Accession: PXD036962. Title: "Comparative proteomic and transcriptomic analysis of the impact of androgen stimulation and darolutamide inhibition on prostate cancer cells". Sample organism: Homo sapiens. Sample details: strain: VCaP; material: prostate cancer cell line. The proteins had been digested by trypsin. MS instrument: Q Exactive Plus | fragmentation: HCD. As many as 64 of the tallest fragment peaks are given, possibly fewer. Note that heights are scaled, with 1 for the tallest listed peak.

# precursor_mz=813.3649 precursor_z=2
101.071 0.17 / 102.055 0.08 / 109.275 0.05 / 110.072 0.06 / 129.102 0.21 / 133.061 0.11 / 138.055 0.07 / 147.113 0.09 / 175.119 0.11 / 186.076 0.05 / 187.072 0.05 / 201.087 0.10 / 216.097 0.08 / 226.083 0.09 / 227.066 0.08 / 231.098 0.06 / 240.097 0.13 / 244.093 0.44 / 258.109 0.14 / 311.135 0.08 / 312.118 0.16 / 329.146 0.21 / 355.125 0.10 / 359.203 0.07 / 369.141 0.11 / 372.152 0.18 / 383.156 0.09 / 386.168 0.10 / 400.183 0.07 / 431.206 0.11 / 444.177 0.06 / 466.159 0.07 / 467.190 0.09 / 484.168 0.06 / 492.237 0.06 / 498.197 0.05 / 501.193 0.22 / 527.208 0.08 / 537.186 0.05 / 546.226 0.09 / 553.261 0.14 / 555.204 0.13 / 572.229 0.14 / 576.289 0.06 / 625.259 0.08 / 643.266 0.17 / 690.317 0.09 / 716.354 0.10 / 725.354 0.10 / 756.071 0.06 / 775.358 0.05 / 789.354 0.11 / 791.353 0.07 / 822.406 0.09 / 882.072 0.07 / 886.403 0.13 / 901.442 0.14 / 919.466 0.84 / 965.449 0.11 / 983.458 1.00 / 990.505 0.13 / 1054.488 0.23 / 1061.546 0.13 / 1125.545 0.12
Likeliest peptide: DQQEAAPPGSVDHM(+15.99)K (0.99)
Molecular formula: C66H104N20O26S
Theoretical neutral mass: 1624.7151 Da
Error: +0.1 ppm
Bond coverage: 10 of 14
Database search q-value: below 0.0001
Source protein: Cingulin (CGN, Q9P2M7)
Location: 301-315
Species: Homo sapiens
Neutral mass: 1624.715 Da
Fragment assignments:
147.11  y1
431.21  y3
546.23  y4
789.35  y7
886.40  y8
983.46  y9
492.24  y9^2
1054.49  y10
1125.55  y11
244.09  b2
372.15  b3
501.19  b4
572.23  b5
643.27  b6
129.10  y1-H2O
725.35  y7-CH4SO
822.41  y8-CH4SO
919.47  y9-CH4SO
965.45  y9-H2O
226.08  b2-H2O
227.07  b2-NH3
355.13  b3-NH3
484.17  b4-NH3
555.20  b5-NH3
625.26  b6-H2O
216.10  a2
201.09  int EA
240.10  int QE-H2O
258.11  int QE
311.14  int QEA-H2O
329.15  int QEA
386.17  int QQE
400.18  int QEAA
553.26  int PPGSVD
101.07  immonium Q
102.06  immonium E
110.07  immonium H